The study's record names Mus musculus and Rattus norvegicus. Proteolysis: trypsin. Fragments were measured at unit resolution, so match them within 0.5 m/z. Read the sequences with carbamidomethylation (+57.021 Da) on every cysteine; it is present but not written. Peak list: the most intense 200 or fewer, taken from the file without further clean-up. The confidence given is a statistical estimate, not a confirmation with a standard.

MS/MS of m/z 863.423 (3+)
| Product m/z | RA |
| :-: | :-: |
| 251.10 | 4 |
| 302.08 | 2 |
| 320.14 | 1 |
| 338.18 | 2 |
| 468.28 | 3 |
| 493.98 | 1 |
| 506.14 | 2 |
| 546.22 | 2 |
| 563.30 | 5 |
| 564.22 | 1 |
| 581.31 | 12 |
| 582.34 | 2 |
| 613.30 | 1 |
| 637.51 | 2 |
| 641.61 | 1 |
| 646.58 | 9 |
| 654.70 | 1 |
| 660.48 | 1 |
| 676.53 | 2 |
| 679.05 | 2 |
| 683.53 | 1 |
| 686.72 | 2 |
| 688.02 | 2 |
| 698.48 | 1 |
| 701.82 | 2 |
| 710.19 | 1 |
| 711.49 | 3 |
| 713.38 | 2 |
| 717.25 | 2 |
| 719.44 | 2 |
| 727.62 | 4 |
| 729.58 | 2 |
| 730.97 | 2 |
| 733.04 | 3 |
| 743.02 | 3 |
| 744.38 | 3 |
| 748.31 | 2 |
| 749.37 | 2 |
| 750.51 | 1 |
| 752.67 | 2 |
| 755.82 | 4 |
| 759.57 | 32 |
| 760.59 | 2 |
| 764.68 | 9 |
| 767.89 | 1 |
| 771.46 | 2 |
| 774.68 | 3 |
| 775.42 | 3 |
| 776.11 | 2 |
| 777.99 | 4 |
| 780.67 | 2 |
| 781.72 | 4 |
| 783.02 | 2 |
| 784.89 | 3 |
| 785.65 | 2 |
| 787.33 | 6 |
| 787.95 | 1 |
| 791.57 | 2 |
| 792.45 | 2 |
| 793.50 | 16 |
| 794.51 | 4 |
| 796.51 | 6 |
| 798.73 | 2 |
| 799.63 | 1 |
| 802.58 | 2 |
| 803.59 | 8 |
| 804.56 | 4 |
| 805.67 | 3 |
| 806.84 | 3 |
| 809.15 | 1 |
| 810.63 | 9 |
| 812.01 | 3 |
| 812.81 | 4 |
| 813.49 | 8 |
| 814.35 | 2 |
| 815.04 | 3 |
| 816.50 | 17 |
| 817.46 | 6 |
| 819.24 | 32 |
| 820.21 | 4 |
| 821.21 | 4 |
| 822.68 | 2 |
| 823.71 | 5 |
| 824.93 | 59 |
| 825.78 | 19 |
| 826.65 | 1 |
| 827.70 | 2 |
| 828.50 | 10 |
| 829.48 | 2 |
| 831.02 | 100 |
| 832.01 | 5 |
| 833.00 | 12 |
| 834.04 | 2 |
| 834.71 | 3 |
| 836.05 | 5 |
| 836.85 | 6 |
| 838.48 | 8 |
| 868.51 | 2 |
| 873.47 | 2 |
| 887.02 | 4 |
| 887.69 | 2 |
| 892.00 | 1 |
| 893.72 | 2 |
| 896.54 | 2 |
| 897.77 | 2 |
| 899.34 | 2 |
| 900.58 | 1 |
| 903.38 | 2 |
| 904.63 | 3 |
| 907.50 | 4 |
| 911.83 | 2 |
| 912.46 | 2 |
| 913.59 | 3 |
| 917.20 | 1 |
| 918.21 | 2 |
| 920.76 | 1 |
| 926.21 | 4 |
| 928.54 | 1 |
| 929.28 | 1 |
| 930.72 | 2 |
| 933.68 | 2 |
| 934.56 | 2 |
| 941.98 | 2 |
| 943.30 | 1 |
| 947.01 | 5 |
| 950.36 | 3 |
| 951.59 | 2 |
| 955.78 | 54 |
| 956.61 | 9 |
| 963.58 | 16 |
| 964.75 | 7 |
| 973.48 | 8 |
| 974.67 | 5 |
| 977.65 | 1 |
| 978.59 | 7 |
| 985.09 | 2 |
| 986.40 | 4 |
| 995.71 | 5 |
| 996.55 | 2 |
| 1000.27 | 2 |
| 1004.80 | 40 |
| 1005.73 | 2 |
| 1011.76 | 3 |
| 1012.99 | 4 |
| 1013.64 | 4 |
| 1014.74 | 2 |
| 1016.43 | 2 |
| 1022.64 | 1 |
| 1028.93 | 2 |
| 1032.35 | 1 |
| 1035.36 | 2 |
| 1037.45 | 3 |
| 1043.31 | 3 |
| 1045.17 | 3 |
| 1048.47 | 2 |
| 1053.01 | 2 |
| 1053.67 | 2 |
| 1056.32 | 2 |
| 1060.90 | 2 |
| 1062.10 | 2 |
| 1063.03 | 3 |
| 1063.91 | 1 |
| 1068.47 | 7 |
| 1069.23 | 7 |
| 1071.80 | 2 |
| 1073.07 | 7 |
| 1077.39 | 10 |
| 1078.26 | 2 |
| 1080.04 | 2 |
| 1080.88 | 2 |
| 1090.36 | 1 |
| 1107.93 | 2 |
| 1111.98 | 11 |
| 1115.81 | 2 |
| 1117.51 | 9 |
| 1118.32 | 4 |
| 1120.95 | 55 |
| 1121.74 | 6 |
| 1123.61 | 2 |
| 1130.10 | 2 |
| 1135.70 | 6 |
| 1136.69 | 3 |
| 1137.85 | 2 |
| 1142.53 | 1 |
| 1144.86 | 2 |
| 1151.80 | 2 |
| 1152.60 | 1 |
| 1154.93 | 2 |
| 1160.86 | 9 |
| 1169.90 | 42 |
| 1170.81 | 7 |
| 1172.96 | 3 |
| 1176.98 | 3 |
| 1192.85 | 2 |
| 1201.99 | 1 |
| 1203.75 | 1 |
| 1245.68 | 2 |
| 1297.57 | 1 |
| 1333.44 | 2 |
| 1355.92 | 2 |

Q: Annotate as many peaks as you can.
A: 816.50 y7; 963.58 y8 +F; 1135.70 y10 +TA; 646.58 y11^2 +R; 759.57 y13^2 +PE; 1004.80 y17^2; 1169.90 y20^2 +SQD; 581.31 b5; 791.57 b7 +PL; 904.63 b8 +L; 813.49 b14^2; 1077.39 y19-H3PO4^2; 1120.95 y20-H3PO4^2; 1160.86 y20-H2O^2; 973.48 b9-H3PO4; 764.68 b14-H3PO4^2; 955.78 y17-H3PO4^2 or y16^2; 831.02 parent-H3PO4^3; 582.34 b5 isotope; 817.46 y7 isotope; 964.75 y8 isotope; 974.67 b9-H3PO4 isotope; 1136.69 y10 isotope

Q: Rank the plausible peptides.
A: LHSQDPLLS[+79.9663]PERTAFPEQSLSR - 98%

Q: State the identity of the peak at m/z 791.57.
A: Peak m/z 791.57 -> b7: the first 7 residues (LHSQDPL), charge 1+.

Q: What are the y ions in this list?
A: y7, y8, y10, y11, y13, y17 and y20.